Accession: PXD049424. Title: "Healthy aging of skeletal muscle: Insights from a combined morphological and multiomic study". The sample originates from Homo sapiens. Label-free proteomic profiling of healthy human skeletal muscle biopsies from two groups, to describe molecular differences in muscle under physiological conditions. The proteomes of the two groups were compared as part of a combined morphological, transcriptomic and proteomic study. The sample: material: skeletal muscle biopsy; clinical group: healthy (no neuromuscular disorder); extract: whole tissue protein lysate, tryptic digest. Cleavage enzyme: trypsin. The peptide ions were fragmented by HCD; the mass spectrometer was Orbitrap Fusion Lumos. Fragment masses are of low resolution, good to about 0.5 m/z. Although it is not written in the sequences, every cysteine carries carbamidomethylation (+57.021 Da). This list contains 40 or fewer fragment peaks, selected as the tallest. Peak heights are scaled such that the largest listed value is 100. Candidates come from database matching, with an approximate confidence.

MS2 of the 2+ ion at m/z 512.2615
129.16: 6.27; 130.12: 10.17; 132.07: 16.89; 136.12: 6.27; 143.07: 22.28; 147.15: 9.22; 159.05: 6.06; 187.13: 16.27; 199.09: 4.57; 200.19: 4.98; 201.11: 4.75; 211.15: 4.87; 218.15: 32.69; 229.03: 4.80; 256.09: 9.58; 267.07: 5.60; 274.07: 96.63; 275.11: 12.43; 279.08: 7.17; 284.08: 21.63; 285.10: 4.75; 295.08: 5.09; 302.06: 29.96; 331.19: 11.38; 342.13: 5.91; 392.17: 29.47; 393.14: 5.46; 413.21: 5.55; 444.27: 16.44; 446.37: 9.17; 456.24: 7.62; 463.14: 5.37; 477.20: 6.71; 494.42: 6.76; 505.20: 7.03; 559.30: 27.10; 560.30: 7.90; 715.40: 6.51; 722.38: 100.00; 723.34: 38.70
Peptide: DWYDLIAK [very strong, 99%]
Mods: none; Elemental formula: C49H70N10O14; Calculated monoisotopic mass: 1022.5073 Da; Error: +1.1 ppm; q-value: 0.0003; Protein match: Nebulin (NEB, P20929); Position in protein: 1299-1306; Organism: Homo sapiens; Residues whose order the peaks leave open: D1-W2
Annotation: 147.15 is y1, 218.15 is y2, 331.19 is y3, 444.27 is y4, 559.30 is y5, 722.38 is y6, 302.06 is b2, 129.16 is y1-18, 130.12 is y1-17, 200.19 is y2-18, 284.08 is b2-18, 274.07 is a2, 136.12 is Imm-Y, 159.05 is Imm-W, 560.30 is y5 isotope, 723.34 is y6 isotope